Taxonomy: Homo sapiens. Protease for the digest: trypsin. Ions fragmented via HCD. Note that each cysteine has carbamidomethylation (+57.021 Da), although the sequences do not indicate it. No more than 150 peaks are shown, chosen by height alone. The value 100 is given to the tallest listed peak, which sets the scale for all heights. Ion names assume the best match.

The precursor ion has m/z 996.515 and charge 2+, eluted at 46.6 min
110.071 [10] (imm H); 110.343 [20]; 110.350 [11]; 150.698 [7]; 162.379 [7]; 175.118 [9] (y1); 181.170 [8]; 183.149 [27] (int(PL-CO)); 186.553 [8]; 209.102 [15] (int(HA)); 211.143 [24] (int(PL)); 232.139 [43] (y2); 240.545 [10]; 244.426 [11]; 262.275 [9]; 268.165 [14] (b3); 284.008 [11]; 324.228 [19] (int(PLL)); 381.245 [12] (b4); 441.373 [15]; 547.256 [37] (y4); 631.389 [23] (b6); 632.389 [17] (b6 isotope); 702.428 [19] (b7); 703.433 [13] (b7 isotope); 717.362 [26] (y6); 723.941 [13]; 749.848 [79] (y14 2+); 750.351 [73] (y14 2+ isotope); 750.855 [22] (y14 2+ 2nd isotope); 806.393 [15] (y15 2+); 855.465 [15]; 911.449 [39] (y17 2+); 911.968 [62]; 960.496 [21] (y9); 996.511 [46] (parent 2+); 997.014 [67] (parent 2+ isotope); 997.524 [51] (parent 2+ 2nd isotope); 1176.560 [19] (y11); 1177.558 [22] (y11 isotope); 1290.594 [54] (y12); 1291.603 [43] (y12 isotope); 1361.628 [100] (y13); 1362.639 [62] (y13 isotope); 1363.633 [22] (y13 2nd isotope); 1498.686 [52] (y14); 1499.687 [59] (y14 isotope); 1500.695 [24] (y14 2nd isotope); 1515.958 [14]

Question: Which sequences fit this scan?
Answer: {"VAPLLHANSESGVAVWEGR": 0.99}

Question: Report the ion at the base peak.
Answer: What appears at m/z 1361.628 is y13, namely the last 13 residues (ANSESGVAVWEGR), charge 1+.

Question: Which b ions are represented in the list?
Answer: b3, b4, b6 and b7.